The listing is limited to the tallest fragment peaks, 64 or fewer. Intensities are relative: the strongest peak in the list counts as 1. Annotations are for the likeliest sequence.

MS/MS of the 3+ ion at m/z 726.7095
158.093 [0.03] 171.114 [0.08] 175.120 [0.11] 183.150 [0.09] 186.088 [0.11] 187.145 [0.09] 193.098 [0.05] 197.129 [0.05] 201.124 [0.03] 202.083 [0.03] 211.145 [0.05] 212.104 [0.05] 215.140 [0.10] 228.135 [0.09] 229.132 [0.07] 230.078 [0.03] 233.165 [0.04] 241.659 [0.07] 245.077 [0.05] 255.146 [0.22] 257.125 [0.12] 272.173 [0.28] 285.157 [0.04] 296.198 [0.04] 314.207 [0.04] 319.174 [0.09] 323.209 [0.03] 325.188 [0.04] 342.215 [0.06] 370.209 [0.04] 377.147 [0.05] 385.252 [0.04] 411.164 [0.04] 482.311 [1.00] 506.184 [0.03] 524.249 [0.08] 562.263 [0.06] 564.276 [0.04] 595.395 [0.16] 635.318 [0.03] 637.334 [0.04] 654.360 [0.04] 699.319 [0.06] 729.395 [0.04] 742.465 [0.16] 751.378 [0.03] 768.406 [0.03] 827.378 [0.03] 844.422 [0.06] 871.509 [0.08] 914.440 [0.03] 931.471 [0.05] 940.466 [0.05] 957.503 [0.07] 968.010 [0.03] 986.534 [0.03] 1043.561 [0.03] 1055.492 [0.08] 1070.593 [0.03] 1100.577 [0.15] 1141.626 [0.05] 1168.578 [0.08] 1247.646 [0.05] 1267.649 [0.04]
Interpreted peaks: {"158.09": "a3", "175.12": "y1", "183.15": "int IP-CO", "186.09": "b3", "211.15": "int IP", "229.13": "a4", "230.08": "int GGD", "241.66": "y4++", "245.08": "int DE", "255.15": "y2-NH3", "257.13": "b4", "272.17": "y2", "285.16": "int IGN", "342.22": "a5", "370.21": "b5", "377.15": "int FGGD", "482.31": "y4", "524.25": "b7-NH3", "595.40": "y5", "637.33": "b8-NH3", "654.36": "b8", "742.47": "y6", "751.38": "b9-NH3", "768.41": "b9", "871.51": "y7", "914.44": "b10-NH3", "931.47": "b10", "986.53": "y8", "1043.56": "y9", "1100.58": "y10", "1247.65": "y11"}
Sequence: AGGAIGNINYFGGDEFIPIPR (99%)
PTMs: none | Calculated mass: 2177.0906 Da | Matched intensity: 66% | Protein: NADP-dependent isopropanol dehydrogenase (adh, Q1Q2Z1) | Taxon: Kuenenia stuttgartiensis | Observed mass: 2177.107 Da
Apparently also in the isolation window: VAGYSNSSFVIDLQHQDGSR, 3+, precursor 727.35. Ions: b2 171.11, b3 228.14, y3 319.17, y5 562.26, y6 699.32, y7 827.38, y8 940.47, y9 1055.49, y10 1168.58, y11 1267.65

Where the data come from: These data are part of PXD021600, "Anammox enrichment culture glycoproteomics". The study covers Candidatus Kuenenia stuttgartensis and Candidatus Brocadia sapporoensis. Enzyme used for proteolysis: trypsin. Mass spectrometer Q Exactive, fragmentation HCD.